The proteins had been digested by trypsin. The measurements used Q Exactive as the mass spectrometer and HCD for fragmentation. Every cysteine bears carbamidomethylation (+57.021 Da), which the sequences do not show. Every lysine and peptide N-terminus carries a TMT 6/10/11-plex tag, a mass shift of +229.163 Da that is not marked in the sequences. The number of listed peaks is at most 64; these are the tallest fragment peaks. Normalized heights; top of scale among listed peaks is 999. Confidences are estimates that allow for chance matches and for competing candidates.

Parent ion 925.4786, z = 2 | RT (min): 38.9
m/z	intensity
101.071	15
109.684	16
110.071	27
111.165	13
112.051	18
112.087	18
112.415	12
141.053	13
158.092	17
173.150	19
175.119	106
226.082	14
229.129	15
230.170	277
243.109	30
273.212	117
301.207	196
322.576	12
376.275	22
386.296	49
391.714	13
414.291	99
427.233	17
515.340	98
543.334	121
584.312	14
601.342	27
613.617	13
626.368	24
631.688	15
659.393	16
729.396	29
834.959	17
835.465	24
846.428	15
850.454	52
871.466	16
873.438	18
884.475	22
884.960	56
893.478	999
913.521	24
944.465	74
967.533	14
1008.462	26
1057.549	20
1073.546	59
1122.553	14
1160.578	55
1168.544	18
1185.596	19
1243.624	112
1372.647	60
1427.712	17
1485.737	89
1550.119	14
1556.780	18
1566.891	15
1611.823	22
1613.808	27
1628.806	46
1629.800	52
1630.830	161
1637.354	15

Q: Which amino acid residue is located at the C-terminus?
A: Arginine [R].

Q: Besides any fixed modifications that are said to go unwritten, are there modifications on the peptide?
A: Yes, report oxidation on M4.

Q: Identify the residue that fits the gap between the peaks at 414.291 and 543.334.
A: A difference of 129.043 is observed; it matches glutamate (E), residue mass 129.043.

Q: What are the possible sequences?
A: {"ALEM[Oxidation]SCAIQNQLAR": 0.99}

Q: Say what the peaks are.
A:
893.478 → p-CH4SO^2
230.170 → cleaved tag
301.207 → b1
543.334 → b3
273.212 → a1
1243.624 → y11-CH4SO
175.119 → y1
414.291 → b2
515.340 → a3
1485.737 → y13-CH4SO
944.465 → b7-CH4SO
1073.546 → y9
1160.578 → y10
386.296 → a2
729.396 → y6
601.342 → y5
1008.462 → b7
626.368 → b4-CH4SO
913.521 → y8
1057.549 → b8-CH4SO
112.087 → Imm-R-NH3
873.438 → b6-CH4SO
1427.712 → b11-CH4SO
158.092 → y1-NH3
101.071 → Imm-Q
229.129 → y2-NH3
584.312 → y5-NH3

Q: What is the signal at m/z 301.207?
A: Identity of m/z 301.207: b1 - the first residue (A), charge 1+.